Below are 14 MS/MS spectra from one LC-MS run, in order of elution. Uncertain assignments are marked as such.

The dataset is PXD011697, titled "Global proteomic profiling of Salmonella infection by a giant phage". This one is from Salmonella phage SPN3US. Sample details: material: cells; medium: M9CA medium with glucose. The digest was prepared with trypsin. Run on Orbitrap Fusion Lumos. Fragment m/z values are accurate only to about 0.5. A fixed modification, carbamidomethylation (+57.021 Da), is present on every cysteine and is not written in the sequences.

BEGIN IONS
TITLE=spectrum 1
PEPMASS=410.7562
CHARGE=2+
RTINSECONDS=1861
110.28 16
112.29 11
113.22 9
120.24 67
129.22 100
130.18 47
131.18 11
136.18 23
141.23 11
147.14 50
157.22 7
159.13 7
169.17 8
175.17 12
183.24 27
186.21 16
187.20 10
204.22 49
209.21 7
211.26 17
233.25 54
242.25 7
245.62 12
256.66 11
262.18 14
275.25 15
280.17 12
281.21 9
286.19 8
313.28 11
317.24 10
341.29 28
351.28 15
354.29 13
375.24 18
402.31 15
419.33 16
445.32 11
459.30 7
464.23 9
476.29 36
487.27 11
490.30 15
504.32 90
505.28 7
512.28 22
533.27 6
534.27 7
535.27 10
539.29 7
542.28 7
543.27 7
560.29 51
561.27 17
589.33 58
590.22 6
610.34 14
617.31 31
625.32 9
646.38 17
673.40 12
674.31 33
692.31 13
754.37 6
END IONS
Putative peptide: (+26)-LAAHAAIK
Confidence: likely
Peaks accounted for:
- 147.14: y1
- 402.31: y4
- 539.29: y5
- 610.34: y6
- 341.29: y7^2
- 211.26: b2
- 419.33: b4
- 490.30: b5
- 674.31: b7
- 129.22: y1-18
- 242.25: y2-18
- 313.28: y3-18
- 183.24: a2
- 533.27: a6
- 110.28: imm(H)

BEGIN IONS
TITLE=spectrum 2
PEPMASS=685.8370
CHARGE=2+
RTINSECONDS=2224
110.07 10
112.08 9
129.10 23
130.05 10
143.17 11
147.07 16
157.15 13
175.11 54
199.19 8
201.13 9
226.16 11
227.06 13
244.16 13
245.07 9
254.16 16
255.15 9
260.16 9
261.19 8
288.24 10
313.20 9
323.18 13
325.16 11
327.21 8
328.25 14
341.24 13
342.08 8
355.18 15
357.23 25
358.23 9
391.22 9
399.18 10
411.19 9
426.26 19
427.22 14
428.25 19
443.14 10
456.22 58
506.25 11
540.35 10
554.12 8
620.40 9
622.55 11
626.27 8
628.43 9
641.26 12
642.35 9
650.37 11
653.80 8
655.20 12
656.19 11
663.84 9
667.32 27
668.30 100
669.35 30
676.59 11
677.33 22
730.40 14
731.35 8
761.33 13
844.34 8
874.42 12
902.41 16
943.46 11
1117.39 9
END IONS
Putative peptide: (ac)-RNDVNPEITDR
Confidence: likely
Peaks accounted for:
- 175.11: y1
- 391.22: y3
- 730.40: y6
- 844.34: y7
- 943.46: y8
- 199.19: b1
- 313.20: b2
- 428.25: b3
- 641.26: b5
- 157.15: y1-18
- 411.19: b3-17
- 731.35: y6 M+1

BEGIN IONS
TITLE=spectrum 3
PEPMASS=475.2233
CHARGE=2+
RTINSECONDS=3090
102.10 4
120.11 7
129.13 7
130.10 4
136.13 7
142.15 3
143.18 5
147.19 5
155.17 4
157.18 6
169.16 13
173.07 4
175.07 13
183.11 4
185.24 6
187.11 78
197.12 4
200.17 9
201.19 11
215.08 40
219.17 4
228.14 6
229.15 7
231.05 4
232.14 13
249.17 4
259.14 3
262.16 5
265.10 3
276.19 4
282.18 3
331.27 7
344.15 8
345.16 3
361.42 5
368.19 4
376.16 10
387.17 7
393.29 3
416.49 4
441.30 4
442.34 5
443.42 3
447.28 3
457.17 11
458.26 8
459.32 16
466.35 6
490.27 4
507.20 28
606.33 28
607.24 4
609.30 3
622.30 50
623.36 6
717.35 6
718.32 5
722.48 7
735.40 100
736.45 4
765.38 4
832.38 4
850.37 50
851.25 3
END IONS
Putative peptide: VDIDNW(diox)R
Confidence: probable
Peaks accounted for:
- 175.07: y1
- 393.29: y2
- 507.20: y3
- 622.30: y4
- 735.40: y5
- 368.19: y5^2
- 850.37: y6
- 215.08: b2
- 157.18: y1-18
- 376.16: y2-17
- 490.27: y3-17
- 717.35: y5-18
- 832.38: y6-18
- 197.12: b2-18
- 187.11: a2
- 623.36: y4 M+1
- 736.45: y5 M+1
- 851.25: y6 M+1

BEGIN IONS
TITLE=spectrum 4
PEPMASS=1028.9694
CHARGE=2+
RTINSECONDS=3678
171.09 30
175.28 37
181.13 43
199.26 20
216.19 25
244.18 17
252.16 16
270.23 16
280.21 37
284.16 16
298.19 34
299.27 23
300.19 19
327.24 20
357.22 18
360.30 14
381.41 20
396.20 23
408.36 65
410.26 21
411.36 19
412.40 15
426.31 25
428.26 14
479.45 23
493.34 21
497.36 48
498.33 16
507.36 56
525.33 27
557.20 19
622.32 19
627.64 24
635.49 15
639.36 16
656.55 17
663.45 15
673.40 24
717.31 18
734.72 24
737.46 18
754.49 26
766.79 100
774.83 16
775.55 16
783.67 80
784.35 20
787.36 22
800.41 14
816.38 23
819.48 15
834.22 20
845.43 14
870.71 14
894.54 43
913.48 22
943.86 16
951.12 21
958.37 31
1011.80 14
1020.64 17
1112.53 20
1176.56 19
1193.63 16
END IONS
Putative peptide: AGVPTVPGSDGPLGDDM(ox)N(deam)ANR
Confidence: possible
Competing matches: AGVPTVPGSDGPLGDDM(ox)NAN(deam)R [unlikely]
The site of the modification is ambiguous.
Peaks accounted for under the best match:
- 175.28: y1
- 360.30: y3
- 737.46: y6
- 1176.56: y11
- 426.31: b5
- 525.33: b6
- 408.36: b5-18
- 507.36: b6-18
- 497.36: a6
- 622.32: y5 or b7
- 766.79: y15^2 or b9

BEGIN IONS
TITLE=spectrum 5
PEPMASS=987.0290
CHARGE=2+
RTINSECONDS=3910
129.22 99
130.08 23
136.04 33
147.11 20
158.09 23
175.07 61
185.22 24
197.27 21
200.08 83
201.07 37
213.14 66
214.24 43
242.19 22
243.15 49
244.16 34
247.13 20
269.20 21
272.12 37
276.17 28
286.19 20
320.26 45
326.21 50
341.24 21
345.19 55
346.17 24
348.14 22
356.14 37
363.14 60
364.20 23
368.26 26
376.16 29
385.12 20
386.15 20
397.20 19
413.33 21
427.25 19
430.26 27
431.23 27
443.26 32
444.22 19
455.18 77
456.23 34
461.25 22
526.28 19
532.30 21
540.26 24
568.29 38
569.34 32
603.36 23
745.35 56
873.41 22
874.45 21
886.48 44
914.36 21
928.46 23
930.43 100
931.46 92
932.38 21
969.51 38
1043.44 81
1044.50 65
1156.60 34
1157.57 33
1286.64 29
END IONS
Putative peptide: AKYPDLQIIGGN(deam)VATGAGAR
Confidence: possible
Competing matches: AKYPDLQ(deam)IIGGNVATGAGAR [unlikely]
The site of the modification is ambiguous.
Peaks accounted for under the best match:
- 175.07: y1
- 431.23: y5
- 532.30: y6
- 603.36: y7
- 931.46: y11
- 1044.50: y12
- 1157.57: y13
- 200.08: b2
- 363.14: b3
- 1156.60: b11
- 158.09: y1-17
- 286.19: y3-17
- 356.14: y4-18
- 914.36: y11-17
- 345.19: b3-18
- 443.26: b4-17
- 136.04: imm(Y)
- 932.38: y11 M+1

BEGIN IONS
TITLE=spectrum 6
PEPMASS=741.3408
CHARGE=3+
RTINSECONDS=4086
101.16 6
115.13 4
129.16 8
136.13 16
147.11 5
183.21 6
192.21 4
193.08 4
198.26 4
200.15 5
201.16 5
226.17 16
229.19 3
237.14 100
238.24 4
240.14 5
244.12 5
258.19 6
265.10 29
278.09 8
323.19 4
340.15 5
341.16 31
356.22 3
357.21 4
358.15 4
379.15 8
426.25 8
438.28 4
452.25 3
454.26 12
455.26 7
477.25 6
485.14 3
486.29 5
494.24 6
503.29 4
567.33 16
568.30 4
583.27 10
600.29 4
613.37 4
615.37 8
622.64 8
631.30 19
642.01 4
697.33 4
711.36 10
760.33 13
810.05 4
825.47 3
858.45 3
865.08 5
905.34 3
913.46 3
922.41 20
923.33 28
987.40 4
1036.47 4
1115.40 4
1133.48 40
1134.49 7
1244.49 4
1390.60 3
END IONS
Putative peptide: TYNPQDIEQPLYEHW(diox)EK
Confidence: probable
Peaks accounted for:
- 147.11: y1
- 494.24: y3
- 631.30: y4
- 760.33: y5
- 923.33: y6
- 1036.47: y7
- 1133.48: y8
- 567.33: y8^2
- 1390.60: y10
- 810.05: y12^2
- 583.27: y13^3
- 922.41: y14^2
- 265.10: b2
- 379.15: b3
- 129.16: y1-18
- 258.19: y2-18
- 477.25: y3-17
- 905.34: y6-18
- 237.14: a2
- 136.13: imm(Y)
- 1134.49: y8 M+1

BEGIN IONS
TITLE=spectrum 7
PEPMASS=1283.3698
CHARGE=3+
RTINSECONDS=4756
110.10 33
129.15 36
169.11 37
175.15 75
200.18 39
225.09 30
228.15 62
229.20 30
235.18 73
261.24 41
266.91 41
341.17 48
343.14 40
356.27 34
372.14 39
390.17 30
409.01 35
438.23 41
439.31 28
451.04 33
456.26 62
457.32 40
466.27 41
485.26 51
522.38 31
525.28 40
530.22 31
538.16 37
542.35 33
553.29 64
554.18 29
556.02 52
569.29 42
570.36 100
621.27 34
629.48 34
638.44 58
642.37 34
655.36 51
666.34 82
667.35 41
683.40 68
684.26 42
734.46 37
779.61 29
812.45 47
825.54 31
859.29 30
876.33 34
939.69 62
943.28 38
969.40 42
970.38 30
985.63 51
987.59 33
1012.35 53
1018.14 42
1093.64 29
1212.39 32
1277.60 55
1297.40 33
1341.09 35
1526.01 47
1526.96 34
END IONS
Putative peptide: LNLDNLLPHHSAVAQTGGAVSQGQNTLPLTRPVIASR as its M+2 isotope
Confidence: possible
Competing matches: LNLDNLLPHHSAVAQTGGAVSQGQN(deam)TLPLTRPVIASR as its M+1 isotope [unlikely]; LNLDNLLPHHSAVAQTGGAVSQGQ(deam)NTLPLTRPVIASR as its M+1 isotope [unlikely]
Deamidation and a 13C precursor both add about 1 Da.
Peaks accounted for under the best match:
- 175.15: y1
- 642.37: y6
- 969.40: y18^2
- 1526.01: y30^2
- 228.15: b2
- 341.17: b3
- 456.26: b4
- 570.36: b5
- 683.40: b6
- 438.23: b4-18
- 200.18: a2
- 812.45: b15^2 or y15^2
- 859.29: y26-17^3 or y26-18^3
- 110.10: imm(H)

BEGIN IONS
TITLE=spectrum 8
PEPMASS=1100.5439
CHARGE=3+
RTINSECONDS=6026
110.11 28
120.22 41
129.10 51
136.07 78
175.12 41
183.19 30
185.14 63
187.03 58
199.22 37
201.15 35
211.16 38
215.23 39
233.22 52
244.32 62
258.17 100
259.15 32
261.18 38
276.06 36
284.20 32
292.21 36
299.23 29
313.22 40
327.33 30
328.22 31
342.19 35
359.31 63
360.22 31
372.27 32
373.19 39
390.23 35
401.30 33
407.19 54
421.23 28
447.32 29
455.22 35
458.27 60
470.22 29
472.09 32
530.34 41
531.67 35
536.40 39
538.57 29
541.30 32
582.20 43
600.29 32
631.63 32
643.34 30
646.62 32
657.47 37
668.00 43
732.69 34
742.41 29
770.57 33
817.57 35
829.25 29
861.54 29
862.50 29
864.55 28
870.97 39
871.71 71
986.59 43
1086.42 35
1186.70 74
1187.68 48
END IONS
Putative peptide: KAGDISLVSSVDYETTGSYPFYGKTCVVVR as its M+1 isotope
Confidence: possible
Peaks accounted for:
- 175.12: y1
- 373.19: y3
- 472.09: y4
- 861.54: y7
- 129.10: b3^2
- 372.27: b4
- 862.50: b17^2
- 742.41: y19-18^3 or y19-17^3
- 120.22: imm(F)
- 136.07: imm(Y)

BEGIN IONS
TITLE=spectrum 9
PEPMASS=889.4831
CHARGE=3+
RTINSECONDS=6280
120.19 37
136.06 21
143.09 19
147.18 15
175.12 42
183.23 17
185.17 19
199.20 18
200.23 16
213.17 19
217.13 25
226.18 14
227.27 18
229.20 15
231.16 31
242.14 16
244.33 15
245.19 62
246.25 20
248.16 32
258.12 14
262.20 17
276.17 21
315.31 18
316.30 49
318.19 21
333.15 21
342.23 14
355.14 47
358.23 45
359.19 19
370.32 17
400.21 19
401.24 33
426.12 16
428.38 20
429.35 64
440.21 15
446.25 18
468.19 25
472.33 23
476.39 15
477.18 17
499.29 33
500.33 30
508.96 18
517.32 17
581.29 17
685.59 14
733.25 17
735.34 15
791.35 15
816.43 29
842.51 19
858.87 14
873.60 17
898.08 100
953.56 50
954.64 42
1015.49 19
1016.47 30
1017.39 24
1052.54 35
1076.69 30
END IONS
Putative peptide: QFGLAPFLPDQIHFVHSQELLAR as its M+3 isotope
Confidence: confident
Peaks accounted for:
- 175.12: y1
- 359.19: y3
- 472.33: y4
- 816.43: y7
- 953.56: y8
- 1052.54: y9
- 276.17: b2
- 333.15: b3
- 446.25: b4
- 517.32: b5
- 342.23: y3-17
- 258.12: b2-18
- 499.29: b5-18
- 248.16: a2
- 120.19: imm(F)

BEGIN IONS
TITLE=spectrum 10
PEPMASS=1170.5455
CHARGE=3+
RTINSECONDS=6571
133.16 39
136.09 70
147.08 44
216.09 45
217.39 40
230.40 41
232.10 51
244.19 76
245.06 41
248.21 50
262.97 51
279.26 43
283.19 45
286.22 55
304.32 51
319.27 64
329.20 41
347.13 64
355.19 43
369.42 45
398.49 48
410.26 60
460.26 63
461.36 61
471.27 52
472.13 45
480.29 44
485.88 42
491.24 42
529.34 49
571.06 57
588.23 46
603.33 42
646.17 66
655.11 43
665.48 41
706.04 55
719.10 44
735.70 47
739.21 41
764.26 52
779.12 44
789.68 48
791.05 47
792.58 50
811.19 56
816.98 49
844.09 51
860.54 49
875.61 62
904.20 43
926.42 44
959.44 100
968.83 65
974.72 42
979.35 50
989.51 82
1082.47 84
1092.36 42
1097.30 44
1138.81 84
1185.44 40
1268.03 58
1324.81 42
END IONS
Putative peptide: not identified

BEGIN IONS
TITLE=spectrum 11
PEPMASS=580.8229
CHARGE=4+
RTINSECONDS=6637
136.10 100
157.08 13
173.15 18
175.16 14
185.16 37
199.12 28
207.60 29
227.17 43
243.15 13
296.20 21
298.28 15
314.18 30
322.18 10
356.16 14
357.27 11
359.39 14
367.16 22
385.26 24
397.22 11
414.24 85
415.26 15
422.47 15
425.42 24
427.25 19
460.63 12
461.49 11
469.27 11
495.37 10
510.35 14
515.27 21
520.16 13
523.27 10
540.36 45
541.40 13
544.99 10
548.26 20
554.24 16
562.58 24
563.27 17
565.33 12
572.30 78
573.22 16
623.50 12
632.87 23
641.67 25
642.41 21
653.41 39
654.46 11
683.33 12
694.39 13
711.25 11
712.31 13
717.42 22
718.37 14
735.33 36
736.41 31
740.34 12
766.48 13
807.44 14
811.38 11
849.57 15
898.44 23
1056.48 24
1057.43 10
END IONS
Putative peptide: IALIELITAVPESAYYGTPAAR as its M+1 isotope
Confidence: confident
Peaks accounted for:
- 175.16: y1
- 414.24: y4
- 207.60: y4^2
- 515.27: y5
- 572.30: y6
- 735.33: y7
- 898.44: y8
- 1056.48: y10
- 185.16: b2
- 298.28: b3
- 540.36: b5
- 653.41: b6
- 766.48: b7
- 397.22: y4-17
- 849.57: b8-18
- 623.50: b12-18^2
- 157.08: a2 or y1-18
- 632.87: b12^2 or y12-18^2
- 136.10: imm(Y)
- 415.26: y4 M+1
- 541.40: b5 M+1
- 573.22: y6 M+1
- 654.46: b6 M+1
- 1057.43: y10 M+1

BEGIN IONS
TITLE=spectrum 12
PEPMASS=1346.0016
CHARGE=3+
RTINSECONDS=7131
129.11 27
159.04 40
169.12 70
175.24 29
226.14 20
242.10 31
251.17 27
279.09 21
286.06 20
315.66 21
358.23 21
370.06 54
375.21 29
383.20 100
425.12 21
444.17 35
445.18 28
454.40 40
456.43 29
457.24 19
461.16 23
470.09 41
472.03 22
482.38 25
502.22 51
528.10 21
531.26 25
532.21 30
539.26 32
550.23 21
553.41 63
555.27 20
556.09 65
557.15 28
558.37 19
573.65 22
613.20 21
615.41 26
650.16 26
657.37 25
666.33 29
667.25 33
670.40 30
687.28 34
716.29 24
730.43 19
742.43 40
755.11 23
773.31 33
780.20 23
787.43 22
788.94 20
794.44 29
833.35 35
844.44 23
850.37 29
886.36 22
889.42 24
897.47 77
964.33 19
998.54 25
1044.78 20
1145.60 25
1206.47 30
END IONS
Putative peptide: TRDPSTMVDLLQEDTLEPLGNWELVTDGLSVDQFAK as its M+3 isotope
Confidence: possible
Competing matches: NQVRMTTYIVNGYYDFHNSTAFTPYISAGVGLAHVK as its M+1 isotope [unlikely]
More than one peptide fits the precursor and some of the fragments.
Peaks accounted for under the best match:
- 794.44: y7
- 454.40: y8^2
- 964.33: y9
- 470.09: b4
- 279.09: b5^2
- 502.22: b9^2
- 615.41: b11^2
- 129.11: y1-18
- 889.42: y8-18
- 539.26: b5-18
- 159.04: imm(W)

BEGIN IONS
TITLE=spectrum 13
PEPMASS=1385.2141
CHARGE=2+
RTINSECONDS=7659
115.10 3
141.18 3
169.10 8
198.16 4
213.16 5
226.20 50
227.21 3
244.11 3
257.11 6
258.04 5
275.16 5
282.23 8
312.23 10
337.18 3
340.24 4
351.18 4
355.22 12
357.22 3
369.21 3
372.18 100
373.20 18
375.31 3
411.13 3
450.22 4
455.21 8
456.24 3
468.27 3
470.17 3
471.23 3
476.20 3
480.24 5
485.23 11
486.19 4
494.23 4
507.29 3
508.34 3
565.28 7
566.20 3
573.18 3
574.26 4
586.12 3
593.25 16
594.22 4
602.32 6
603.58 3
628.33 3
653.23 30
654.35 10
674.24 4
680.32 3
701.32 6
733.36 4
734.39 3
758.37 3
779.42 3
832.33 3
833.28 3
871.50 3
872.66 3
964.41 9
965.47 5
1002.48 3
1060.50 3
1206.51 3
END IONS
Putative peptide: MPLEDFVGLFGMPALSVPDVPALPQQ as its M+1 isotope
Confidence: probable
Peaks accounted for:
- 275.16: y2
- 372.18: y3
- 485.23: y4
- 653.23: y6
- 964.41: y9
- 471.23: b4
- 586.12: b5
- 733.36: b6
- 832.33: b7
- 1002.48: b9
- 1206.51: b11
- 257.11: y2-18
- 355.22: y3-17
- 468.27: y4-17
- 871.50: b8-18
- 373.20: y3 M+1
- 486.19: y4 M+1
- 654.35: y6 M+1
- 965.47: y9 M+1

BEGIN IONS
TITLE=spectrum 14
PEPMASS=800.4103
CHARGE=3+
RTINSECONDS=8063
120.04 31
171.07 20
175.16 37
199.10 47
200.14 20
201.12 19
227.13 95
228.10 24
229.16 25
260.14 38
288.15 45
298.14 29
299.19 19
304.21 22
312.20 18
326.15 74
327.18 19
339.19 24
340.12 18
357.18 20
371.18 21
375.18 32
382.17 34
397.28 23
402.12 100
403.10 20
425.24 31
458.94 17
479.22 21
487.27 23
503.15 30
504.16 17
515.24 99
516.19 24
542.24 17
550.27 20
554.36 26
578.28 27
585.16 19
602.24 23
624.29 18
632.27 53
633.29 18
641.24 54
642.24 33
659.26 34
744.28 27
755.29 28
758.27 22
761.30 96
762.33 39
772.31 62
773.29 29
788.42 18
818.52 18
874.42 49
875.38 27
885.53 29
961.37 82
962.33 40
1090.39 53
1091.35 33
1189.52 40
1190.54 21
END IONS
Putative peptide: (+26)-NFNLSGLLPEVVESIEEQAER
Confidence: probable
Peaks accounted for:
- 175.16: y1
- 304.21: y2
- 375.18: y3
- 503.15: y4
- 632.27: y5
- 761.30: y6
- 874.42: y7
- 961.37: y8
- 1090.39: y9
- 1189.52: y10
- 758.27: y13^2
- 288.15: b2
- 402.12: b3
- 515.24: b4
- 602.24: b5
- 659.26: b6
- 772.31: b7
- 885.53: b8
- 357.18: y3-18
- 744.28: y6-17
- 585.16: b5-17
- 641.24: b6-18
- 755.29: b7-17
- 260.14: a2
- 487.27: a4
- 120.04: imm(F)
- 403.10: b3 M+1
- 516.19: b4 M+1
- 633.29: y5 M+1
- 762.33: y6 M+1
- 773.29: b7 M+1
- 875.38: y7 M+1
- 962.33: y8 M+1
- 1091.35: y9 M+1
- 1190.54: y10 M+1